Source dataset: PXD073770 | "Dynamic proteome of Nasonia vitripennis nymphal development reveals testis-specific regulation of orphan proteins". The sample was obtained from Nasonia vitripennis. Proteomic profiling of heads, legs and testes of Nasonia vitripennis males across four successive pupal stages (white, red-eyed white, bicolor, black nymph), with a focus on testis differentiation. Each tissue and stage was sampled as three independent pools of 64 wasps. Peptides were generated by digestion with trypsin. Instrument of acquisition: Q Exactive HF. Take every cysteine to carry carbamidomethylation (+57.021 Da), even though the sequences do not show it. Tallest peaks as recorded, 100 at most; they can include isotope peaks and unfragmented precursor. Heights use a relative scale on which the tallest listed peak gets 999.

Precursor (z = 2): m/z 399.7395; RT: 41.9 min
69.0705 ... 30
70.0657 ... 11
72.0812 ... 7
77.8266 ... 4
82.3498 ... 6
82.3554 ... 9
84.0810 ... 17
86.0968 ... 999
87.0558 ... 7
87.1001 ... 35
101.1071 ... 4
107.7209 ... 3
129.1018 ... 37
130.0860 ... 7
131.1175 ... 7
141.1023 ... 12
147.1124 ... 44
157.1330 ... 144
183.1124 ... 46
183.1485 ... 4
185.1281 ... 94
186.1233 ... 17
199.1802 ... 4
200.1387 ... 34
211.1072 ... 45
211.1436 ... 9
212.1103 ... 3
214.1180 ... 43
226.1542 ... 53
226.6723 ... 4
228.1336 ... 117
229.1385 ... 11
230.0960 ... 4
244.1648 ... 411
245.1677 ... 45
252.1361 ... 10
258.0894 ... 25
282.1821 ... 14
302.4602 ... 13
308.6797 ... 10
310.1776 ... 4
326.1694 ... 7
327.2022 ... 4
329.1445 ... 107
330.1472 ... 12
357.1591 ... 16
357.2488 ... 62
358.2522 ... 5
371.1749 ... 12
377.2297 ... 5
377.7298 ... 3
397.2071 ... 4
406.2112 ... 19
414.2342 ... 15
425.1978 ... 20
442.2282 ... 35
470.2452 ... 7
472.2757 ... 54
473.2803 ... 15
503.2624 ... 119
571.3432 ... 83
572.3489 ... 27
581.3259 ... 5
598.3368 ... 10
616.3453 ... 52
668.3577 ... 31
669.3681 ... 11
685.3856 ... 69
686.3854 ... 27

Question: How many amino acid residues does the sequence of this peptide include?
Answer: It contains 7 residues.

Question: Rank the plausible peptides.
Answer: INVDIPK - secure, 99%

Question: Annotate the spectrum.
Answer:
| m/z | ion |
|---|---|
| 70.0657 | imm P |
| 72.0812 | imm V |
| 84.0810 | imm K-NH3 |
| 86.0968 | imm L/I |
| 87.0558 | imm N |
| 87.1001 | imm L/I isotope |
| 101.1071 | imm K |
| 129.1018 | y1-H2O |
| 130.0860 | y1-NH3 |
| 147.1124 | y1 |
| 183.1485 | internal-IP-CO |
| 186.1233 | internal-NV-CO |
| 200.1387 | a2 |
| 211.1072 | b2-NH3 |
| 211.1436 | internal-IP |
| 212.1103 | b2-NH3 isotope |
| 214.1180 | internal-NV |
| 226.1542 | y2-H2O |
| 228.1336 | b2 |
| 229.1385 | b2 isotope |
| 244.1648 | y2 |
| 245.1677 | y2 isotope |
| 310.1776 | b3-NH3 |
| 326.1694 | internal-DIP |
| 327.2022 | b3 |
| 329.1445 | internal-NVD |
| 330.1472 | internal-NVD isotope |
| 357.2488 | y3 |
| 358.2522 | y3 isotope |
| 414.2342 | a4 |
| 425.1978 | b4-NH3 |
| 442.2282 | b4 |
| 472.2757 | y4 |
| 473.2803 | y4 isotope |
| 571.3432 | y5 |
| 572.3489 | y5 isotope |
| 668.3577 | y6-NH3 |
| 685.3856 | y6 |
| 686.3854 | y6 isotope |

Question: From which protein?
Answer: Apolipophorins (100120378, A0A7M7G5E8), residues 1453 to 1459.

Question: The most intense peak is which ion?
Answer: The peak at m/z 86.0968 comes from imm L/I, that is, the immonium ion of leucine or isoleucine.

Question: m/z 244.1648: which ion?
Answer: The ion observed at m/z 244.1648 is y2. It represents the last 2 residues (PK), charge 1+.